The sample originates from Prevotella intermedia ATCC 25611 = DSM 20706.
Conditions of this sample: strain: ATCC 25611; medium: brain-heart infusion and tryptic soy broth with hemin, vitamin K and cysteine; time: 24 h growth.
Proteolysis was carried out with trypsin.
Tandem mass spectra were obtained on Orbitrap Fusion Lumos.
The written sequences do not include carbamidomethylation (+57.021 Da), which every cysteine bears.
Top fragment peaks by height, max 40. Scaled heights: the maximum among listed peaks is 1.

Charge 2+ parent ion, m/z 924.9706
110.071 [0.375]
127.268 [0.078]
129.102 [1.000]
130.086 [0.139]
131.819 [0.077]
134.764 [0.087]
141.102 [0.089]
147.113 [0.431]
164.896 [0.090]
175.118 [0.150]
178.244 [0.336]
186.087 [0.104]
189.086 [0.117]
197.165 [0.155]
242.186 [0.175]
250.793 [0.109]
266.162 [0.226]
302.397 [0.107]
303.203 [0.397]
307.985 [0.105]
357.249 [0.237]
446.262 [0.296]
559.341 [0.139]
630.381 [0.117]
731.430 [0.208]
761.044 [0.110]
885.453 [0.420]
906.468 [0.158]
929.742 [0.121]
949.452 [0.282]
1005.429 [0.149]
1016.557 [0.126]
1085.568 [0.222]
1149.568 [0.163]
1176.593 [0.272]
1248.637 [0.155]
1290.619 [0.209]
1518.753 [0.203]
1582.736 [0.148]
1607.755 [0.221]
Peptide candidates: {"KITSENCGDLTAIE[+14.0157]GVK": "highly likely"}
Chemical formula: C77H133N21O29S
Theoretical neutral mass: 1847.9299 Da
Error: -1.7 ppm
Intensity explained: 44%
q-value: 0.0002
Neutral mass: 1847.927 Da
Annotation:
110.071 [0.375] (?)
127.268 [0.078] (?)
129.102 [1.000] (y1-H2O)
130.086 [0.139] (y1-NH3)
131.819 [0.077] (?)
134.764 [0.087] (?)
141.102 [0.089] (?)
147.113 [0.431] (y1)
164.896 [0.090] (?)
175.118 [0.150] (?)
178.244 [0.336] (?)
186.087 [0.104] (?)
189.086 [0.117] (?)
197.165 [0.155] (?)
242.186 [0.175] (b2)
250.793 [0.109] (?)
266.162 [0.226] (?)
302.397 [0.107] (?)
303.203 [0.397] (y3)
307.985 [0.105] (?)
357.249 [0.237] (?)
446.262 [0.296] (y4)
559.341 [0.139] (y5)
630.381 [0.117] (y6)
731.430 [0.208] (y7)
761.044 [0.110] (?)
885.453 [0.420] (?)
906.468 [0.158] (?)
929.742 [0.121] (?)
949.452 [0.282] (?)
1005.429 [0.149] (b9)
1016.557 [0.126] (y10)
1085.568 [0.222] (?)
1149.568 [0.163] (?)
1176.593 [0.272] (y11)
1248.637 [0.155] (?)
1290.619 [0.209] (?)
1518.753 [0.203] (?)
1582.736 [0.148] (?)
1607.755 [0.221] (y15)